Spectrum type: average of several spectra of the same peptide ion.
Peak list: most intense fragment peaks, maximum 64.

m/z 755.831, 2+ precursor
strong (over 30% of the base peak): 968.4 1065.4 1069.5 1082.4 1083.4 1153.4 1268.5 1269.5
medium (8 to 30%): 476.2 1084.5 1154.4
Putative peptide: ELDANTNYDWNR (good, 90%)
Modified residues: none
Calculated monoisotopic mass: 1509.6484 Da
Stretches of unproven order: E1-L2, T6-R12
Ion assignments: 476.2 is y(7)-H2O++ or y(7)-NH3++ | 968.4 is y(7) | 1082.4 is y(8) | 1083.4 is y(8) isotope | 1153.4 is y(9) | 1154.4 is y(9) isotope | 1268.5 is y(10) | 1269.5 is y(10) isotope

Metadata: Species of origin: Zea mays. These are HCD spectra. Expect fragment mass errors of up to 0.5 m/z.